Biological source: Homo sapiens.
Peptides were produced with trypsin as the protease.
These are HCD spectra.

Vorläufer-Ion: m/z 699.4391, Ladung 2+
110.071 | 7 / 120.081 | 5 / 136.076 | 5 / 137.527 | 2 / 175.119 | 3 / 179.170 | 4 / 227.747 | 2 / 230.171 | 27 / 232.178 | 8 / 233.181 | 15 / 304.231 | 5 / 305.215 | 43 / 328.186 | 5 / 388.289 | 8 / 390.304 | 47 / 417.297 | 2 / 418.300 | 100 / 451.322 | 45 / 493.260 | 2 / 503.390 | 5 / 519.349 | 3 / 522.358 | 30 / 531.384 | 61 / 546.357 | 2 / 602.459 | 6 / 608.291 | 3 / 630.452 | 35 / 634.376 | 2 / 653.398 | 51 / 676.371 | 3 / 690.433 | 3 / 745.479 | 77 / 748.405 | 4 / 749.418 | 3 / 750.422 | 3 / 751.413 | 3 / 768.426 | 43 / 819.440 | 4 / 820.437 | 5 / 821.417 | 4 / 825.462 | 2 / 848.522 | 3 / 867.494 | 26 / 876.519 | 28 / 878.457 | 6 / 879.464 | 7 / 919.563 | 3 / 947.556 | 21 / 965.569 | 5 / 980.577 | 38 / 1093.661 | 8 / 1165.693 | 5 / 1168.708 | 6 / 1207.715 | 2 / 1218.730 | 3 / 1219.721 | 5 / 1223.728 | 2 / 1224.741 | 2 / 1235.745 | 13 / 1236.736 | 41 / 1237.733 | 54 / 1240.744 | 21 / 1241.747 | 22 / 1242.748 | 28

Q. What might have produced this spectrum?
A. (+304.21)-ILVDMAK(+304.21) (prob. 99%)

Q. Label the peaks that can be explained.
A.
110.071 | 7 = unknown / 120.081 | 5 = unknown / 136.076 | 5 = unknown / 137.527 | 2 = unknown / 175.119 | 3 = unknown / 179.170 | 4 = unknown / 227.747 | 2 = unknown / 230.171 | 27 = unknown / 232.178 | 8 = unknown / 233.181 | 15 = unknown / 304.231 | 5 = unknown / 305.215 | 43 = cleaved tag / 328.186 | 5 = int LVD / 388.289 | 8 = unknown / 390.304 | 47 = a1+ / 417.297 | 2 = unknown / 418.300 | 100 = b1+ / 451.322 | 45 = y1+ / 493.260 | 2 = unknown / 503.390 | 5 = a2+ / 519.349 | 3 = unknown / 522.358 | 30 = y2+ / 531.384 | 61 = b2+ / 546.357 | 2 = unknown / 602.459 | 6 = a3+ / 608.291 | 3 = unknown / 630.452 | 35 = b3+ / 634.376 | 2 = unknown / 653.398 | 51 = y3+ / 676.371 | 3 = unknown / 690.433 | 3 = precursor-H2O++ / 745.479 | 77 = b4+ / 748.405 | 4 = unknown / 749.418 | 3 = unknown / 750.422 | 3 = y4-H2O+ / 751.413 | 3 = unknown / 768.426 | 43 = y4+ / 819.440 | 4 = unknown / 820.437 | 5 = unknown / 821.417 | 4 = unknown / 825.462 | 2 = unknown / 848.522 | 3 = a5+ / 867.494 | 26 = y5+ / 876.519 | 28 = b5+ / 878.457 | 6 = unknown / 879.464 | 7 = unknown / 919.563 | 3 = a6+ / 947.556 | 21 = b6+ / 965.569 | 5 = unknown / 980.577 | 38 = y6+ / 1093.661 | 8 = unknown / 1165.693 | 5 = unknown / 1168.708 | 6 = unknown / 1207.715 | 2 = unknown / 1218.730 | 3 = unknown / 1219.721 | 5 = unknown / 1223.728 | 2 = unknown / 1224.741 | 2 = unknown / 1235.745 | 13 = unknown / 1236.736 | 41 = unknown / 1237.733 | 54 = unknown / 1240.744 | 21 = unknown / 1241.747 | 22 = unknown / 1242.748 | 28 = unknown

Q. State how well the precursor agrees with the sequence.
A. Compared with the calculated m/z (699.4377), the error amounts to +2.0 ppm.

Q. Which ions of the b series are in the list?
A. b1, b2, b3, b4, b5 and b6.